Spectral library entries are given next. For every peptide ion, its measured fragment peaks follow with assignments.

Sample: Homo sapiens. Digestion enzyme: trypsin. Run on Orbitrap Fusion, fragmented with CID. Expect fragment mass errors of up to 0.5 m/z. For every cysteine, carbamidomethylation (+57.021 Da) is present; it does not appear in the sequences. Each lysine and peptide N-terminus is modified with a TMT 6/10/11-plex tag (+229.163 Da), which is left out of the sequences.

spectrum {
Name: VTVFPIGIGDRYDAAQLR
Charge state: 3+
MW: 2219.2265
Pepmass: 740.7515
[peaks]
(230.0, 6)
(301.2, 5) "a1+"
(329.1, 9) "b1+"
(447.2, 7)
(477.2, 4)
(496.8, 36) "y8++"
(511.4, 8)
(529.2, 9) "b3+"
(545.5, 9)
(558.3, 57) "y5+"
(559.3, 12) "y5+ isotope"
(638.2, 5)
(667.8, 4) "y12++"
(673.4, 8) "y6+"
(676.3, 19) "b4+"
(677.3, 5) "b4+ isotope"
(688.3, 10)
(692.9, 6) "b11++"
(704.2, 6)
(720.9, 9)
(725.6, 9)
(726.4, 6)
(727.4, 3)
(728.6, 10)
(729.4, 5)
(731.9, 8)
(734.8, 10) "precursor-H2O+++"
(773.1, 10) "y14++"
(783.6, 5)
(792.4, 4)
(801.4, 4)
(828.9, 5)
(832.0, 100) "b13++"
(833.2, 5)
(836.3, 6) "y7+"
(840.1, 3)
(846.3, 11) "y15++"
(847.0, 6)
(867.5, 13) "b14++"
(871.7, 4)
(886.6, 8) "b6+"
(896.2, 10) "y16++"
(903.0, 12) "b15++"
(943.4, 13) "b7+"
(944.7, 4)
(946.6, 54) "y17++"
(951.2, 4)
(967.0, 28) "b16++"
(992.4, 4) "y8+"
(996.1, 10)
(1009.5, 4)
(1023.7, 21) "b17++"
(1032.3, 29)
(1033.1, 41)
(1033.9, 9)
(1056.7, 5) "b8+"
(1060.8, 4)
(1073.4, 5)
(1147.6, 4)
(1175.9, 4)
(1228.7, 11) "b10+"
(1229.7, 5) "b10+ isotope"
(1243.7, 4)
(1317.6, 4) "y12-NH3+"
}
Assignment confidence: 0.99